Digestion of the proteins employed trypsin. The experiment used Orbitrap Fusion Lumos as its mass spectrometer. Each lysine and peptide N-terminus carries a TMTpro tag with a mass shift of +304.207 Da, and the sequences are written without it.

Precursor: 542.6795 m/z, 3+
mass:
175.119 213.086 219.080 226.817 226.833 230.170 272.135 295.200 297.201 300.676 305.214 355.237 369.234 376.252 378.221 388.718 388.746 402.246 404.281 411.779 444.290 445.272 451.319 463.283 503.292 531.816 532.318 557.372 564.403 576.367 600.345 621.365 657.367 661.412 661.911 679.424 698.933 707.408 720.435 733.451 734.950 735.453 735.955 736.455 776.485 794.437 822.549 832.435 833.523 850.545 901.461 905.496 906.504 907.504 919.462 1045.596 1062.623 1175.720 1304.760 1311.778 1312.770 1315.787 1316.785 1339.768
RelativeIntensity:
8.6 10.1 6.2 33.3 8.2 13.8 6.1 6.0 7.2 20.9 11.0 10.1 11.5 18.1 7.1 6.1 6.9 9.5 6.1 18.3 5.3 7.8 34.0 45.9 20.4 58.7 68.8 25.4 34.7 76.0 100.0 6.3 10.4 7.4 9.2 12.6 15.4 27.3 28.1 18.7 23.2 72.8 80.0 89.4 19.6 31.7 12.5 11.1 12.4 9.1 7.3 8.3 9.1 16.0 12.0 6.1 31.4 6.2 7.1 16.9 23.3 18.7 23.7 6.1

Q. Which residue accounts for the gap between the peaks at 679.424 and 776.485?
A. Measured gap 97.061 versus residue mass 97.053: a match to proline (P).

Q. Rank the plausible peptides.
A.
- RLYLPDIK (98%)

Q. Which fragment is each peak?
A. y1 at 451.319, y2 at 564.403, y3 at 679.424, y4 at 776.485, y4^2 at 388.746, b3^2 at 369.234, b4 at 850.545, b6 at 1062.623, b6^2 at 531.816, b2-NH3 at 557.372, b3-NH3 at 720.435, b4-NH3 at 833.523, b6-NH3 at 1045.596, a4 at 822.549, intact tag at 305.214, b6^2 isotope at 532.318
Probably co-isolated: ASLMSMTPTLNR, 3+, precursor 542.63. Ions: y1 at 175.119, y3 at 402.246, b2 at 463.283, y4 at 503.292, b3 at 576.367, y5 at 600.345, b4 at 707.408, b5 at 794.437, y7 at 832.435, y8 at 919.462